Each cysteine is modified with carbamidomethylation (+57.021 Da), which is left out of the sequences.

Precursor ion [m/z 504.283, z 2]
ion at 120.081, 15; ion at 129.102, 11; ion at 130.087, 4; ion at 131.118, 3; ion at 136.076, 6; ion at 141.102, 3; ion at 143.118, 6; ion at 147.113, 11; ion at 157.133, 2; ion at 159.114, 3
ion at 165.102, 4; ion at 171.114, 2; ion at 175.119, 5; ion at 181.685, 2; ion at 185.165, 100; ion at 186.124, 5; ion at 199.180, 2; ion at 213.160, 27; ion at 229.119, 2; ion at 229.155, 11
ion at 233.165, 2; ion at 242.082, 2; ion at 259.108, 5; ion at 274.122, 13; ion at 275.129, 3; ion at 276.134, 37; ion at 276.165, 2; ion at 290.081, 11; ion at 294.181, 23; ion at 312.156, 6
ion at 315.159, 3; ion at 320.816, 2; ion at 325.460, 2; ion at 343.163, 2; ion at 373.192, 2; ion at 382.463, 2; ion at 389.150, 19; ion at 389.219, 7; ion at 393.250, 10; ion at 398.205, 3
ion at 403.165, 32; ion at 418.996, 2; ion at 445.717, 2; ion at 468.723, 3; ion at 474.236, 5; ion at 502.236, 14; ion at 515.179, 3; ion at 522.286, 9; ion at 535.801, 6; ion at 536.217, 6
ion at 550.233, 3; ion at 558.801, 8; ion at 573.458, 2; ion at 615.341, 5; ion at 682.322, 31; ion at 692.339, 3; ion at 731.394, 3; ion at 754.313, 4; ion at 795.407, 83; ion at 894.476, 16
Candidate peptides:
- LVLCEVFK	0.99
Modifications: only the fixed ones
Elemental formula: C47H78N10O12S
Intensity explained: 71%
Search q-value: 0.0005
Measured neutral mass: 1006.551 Da
Explained peaks: y1 (147.113); y2 (294.181); y3 (393.250); y4 (522.286); y5 (682.322); y6 (795.407); y6++ (398.205); y7 (894.476); b2 (213.160); y1-H2O (129.102); y1-NH3 (130.087); a2 (185.165); EV internal (229.119); LC internal (274.122); CE internal (290.081); VLC internal (373.192); CEV internal (389.150); LCE internal (403.165); VLCE internal (502.236); CEVF internal (536.217); imm(F) (120.081)

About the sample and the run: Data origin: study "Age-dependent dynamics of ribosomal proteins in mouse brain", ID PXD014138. Organism: Mus musculus. The sample: strain: CD-1 IGS. The enzyme used for digestion was trypsin. The mass spectrometer used for acquisition was Orbitrap Fusion.